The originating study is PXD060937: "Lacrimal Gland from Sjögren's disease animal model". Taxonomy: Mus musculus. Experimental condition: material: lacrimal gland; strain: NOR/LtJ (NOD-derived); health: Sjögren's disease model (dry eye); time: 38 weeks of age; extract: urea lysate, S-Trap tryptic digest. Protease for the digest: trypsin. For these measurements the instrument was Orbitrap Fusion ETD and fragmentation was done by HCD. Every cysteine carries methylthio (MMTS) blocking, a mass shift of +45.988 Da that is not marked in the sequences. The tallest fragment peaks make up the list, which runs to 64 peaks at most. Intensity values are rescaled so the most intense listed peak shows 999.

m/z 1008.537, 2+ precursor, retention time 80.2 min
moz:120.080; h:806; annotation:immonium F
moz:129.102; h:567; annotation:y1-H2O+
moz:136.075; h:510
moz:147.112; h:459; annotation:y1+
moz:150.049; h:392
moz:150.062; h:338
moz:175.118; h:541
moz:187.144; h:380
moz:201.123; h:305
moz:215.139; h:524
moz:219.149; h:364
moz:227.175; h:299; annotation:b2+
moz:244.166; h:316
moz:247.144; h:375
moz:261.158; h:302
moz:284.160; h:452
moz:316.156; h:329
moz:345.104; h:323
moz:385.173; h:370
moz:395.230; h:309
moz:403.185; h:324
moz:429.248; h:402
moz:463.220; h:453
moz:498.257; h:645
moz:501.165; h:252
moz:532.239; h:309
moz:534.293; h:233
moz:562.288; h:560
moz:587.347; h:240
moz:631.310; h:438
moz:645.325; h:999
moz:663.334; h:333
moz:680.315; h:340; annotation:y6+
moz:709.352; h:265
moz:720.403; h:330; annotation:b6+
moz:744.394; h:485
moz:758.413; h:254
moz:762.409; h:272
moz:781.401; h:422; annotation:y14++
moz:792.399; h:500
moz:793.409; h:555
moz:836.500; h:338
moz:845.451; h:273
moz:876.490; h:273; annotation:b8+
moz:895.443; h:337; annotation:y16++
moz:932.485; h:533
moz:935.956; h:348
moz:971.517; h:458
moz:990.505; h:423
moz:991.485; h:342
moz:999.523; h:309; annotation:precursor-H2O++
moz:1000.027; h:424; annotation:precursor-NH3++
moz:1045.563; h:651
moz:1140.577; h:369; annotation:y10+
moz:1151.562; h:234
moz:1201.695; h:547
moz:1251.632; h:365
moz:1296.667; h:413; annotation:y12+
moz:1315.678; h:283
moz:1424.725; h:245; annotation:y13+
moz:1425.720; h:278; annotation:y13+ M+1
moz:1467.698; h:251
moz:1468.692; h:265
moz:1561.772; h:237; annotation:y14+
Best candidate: LLVEHQGVSFLLAEMAMK 90%
Molecular formula: C91H150N22O25S2
Order not shown by the fragments: V3-E4, G7-V8, S9-L12, A13-M17